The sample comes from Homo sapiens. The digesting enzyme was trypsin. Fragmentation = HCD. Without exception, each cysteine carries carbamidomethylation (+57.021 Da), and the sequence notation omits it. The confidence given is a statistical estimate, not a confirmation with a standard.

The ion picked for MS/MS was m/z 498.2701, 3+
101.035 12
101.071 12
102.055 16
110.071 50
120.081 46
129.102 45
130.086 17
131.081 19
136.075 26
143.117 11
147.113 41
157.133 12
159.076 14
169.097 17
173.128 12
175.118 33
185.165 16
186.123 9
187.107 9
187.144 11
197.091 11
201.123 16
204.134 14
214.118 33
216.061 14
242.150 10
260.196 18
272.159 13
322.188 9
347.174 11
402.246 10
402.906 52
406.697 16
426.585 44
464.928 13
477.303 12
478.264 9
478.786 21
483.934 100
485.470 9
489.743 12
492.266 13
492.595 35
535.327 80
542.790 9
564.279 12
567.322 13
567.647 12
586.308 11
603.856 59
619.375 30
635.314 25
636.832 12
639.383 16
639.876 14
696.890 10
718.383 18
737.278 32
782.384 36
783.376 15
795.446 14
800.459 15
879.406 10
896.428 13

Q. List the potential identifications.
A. [Carbamyl]-GDAHLRPTSLVQR, probability 0.99

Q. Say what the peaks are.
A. b1 at 101.035; imm. Q at 101.071; imm. H at 110.071; y1 at 175.118; b2 at 216.061; internal-AHL at 322.188; b6++ at 347.174; y3 at 402.246; y10+++ at 402.906; y11+++ at 426.585; y12+++ at 464.928; y8++ at 478.786; b9++ at 489.743; p-H2O+++ at 492.266; p-NH3+++ at 492.595; y9++ at 535.327; y10++ at 603.856; y11++ at 639.383; y12++ at 696.890; y7 at 800.459